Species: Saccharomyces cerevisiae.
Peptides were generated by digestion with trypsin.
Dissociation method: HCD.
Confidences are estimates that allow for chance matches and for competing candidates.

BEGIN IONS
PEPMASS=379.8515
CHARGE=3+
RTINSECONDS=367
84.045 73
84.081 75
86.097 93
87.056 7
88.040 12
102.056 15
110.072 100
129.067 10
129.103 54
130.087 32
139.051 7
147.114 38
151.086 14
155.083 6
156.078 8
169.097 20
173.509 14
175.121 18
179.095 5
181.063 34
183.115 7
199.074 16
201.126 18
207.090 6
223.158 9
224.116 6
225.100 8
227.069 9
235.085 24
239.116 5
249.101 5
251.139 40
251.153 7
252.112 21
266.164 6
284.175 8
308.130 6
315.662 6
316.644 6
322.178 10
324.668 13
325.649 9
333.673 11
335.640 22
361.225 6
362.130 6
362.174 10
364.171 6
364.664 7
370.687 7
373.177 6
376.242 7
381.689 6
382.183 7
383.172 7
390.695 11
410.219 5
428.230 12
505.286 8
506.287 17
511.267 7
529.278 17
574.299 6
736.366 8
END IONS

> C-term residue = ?
Lysine (K)

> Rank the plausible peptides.
  EDLNHTGSHK	near certain, 99%

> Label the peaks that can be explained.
{"147.114": "y1", "284.175": "y2", "428.230": "y4", "529.278": "y5", "333.673": "y6(2+)", "390.695": "y7(2+)", "129.103": "y1-H2O", "130.087": "y1-NH3", "266.164": "y2-H2O", "410.219": "y4-H2O", "511.267": "y5-H2O", "324.668": "y6-H2O(2+)", "381.689": "y7-H2O(2+)", "382.183": "y7-NH3(2+)", "227.069": "b2-H2O", "102.056": "a1", "383.172": "internal HTGS", "84.045": "imm E-H2O", "84.081": "imm K-NH3", "86.097": "imm L/I", "87.056": "imm N", "88.040": "imm D", "110.072": "imm H"}

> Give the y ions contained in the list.
y1, y2, y4, y5, y6 and y7.

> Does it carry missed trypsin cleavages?
None were missed.

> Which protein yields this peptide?
Tryptophan synthase (TRP5, P00931), residues 375 to 384.